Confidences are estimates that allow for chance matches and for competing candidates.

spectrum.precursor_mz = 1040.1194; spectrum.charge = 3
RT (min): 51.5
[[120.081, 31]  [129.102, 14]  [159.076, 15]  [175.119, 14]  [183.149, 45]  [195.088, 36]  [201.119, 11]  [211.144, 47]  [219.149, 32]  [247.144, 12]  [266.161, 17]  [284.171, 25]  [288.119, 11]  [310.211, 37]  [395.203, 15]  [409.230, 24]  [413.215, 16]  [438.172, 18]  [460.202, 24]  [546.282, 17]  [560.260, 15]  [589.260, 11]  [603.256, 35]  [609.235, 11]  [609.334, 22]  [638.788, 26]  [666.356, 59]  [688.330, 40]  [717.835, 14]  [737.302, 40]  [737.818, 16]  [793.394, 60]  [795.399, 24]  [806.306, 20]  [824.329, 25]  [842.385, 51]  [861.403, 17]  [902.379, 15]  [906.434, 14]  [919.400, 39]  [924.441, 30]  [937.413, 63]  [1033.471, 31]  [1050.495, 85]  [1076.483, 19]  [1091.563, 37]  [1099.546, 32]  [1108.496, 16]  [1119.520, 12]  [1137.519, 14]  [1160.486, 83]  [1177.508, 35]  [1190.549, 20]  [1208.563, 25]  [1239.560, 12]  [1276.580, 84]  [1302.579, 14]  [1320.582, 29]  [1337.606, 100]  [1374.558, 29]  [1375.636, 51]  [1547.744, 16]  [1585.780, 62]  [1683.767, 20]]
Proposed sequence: GHNEGNQSLISAEPIVVS[Phospho]S[Phospho]DEEGPVEHK
Estimated probability: 99%
Modifications: phosphorylation on S18 and phosphorylation on S19
Elemental formula: C124H198N36O54P2
Monoisotopic mass: 3117.3329 Da
Explained intensity: 58%
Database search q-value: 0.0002
Observed mass: 3117.336 Da
Assignments:
mz,ion
129.102,y1-H2O+
159.076,SA internal
183.149,PI-CO internal
195.088,b2+
211.144,PI internal
266.161,y2-H2O+
284.171,y2+
288.119,SAE internal
310.211,PIV internal
395.203,y3-H2O+
413.215,y3+
438.172,b4+
460.202,b9-H2O++
560.260,b11-H2O++
609.235,b6+
609.334,y5+
666.356,y6+
717.835,b14++
737.302,b7+
795.399,y7+
824.329,b8+
842.385,y15-H3PO4++
906.434,y8-H2O+
919.400,b9-H2O+
924.441,y8+
937.413,b9+
1033.471,b10-NH3+
1050.495,b10+
1108.496,y10-H3PO4+
1119.520,b11-H2O+
1137.519,b11+
1190.549,b12-H2O+
1208.563,b12+
1320.582,b13-NH3+
1337.606,b13+
1374.558,y12-H3PO4+
1547.744,b15+
1683.767,y15-H3PO4+

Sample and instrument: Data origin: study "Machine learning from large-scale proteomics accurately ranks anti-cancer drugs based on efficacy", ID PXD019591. The sample derives from Homo sapiens. Sample conditions: material: cancer cell line. Protease: trypsin. Source instrument: Q Exactive Plus.